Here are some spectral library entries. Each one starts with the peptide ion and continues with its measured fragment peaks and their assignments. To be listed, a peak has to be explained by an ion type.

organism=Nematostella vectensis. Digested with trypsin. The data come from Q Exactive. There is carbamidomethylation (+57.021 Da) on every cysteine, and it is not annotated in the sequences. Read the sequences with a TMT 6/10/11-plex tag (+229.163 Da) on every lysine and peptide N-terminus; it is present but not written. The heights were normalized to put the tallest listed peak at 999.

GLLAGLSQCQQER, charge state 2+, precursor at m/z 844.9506
101.071 90 immonium Q
112.087 85 immonium R-17
133.043 93 immonium C(cam)
158.092 63 y1-17
175.118 518 y1
230.169 999 tag ion
259.195 72 a1
287.190 321 b1
372.279 232 a2
400.274 467 b2
485.365 59 a3
513.358 344 b3
584.394 202 b4
641.417 225 b5
645.316 64 y11^2
726.503 61 a6
754.504 124 b6
841.535 65 b7
935.395 84 y7
969.587 50 b8
1048.476 50 y8
1105.500 174 y9
1176.538 145 y10
1289.615 91 y11
Confidence: near certain

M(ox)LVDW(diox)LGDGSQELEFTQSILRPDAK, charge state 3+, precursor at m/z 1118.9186
101.071 90 immonium Q
120.081 129 immonium F
230.170 999 tag ion
376.275 336 y1
377.205 174 b1
426.291 222 b2-64
447.312 960 y2
490.289 122 b2
525.359 235 b3-64
589.355 88 b3
640.385 518 b4-64
659.390 353 y4
704.382 143 b4
815.495 78 y5
858.452 159 b5-64
922.450 88 b5
971.540 126 b6-64
1028.557 69 b7-64
1128.693 113 y8
1143.584 264 b8-64
1160.597 86 y19^2
1207.581 78 b8
1256.756 109 y9
1357.799 128 y10
1504.865 107 y11
1746.989 128 y13
2634.326 151 y21-17
Confidence: very likely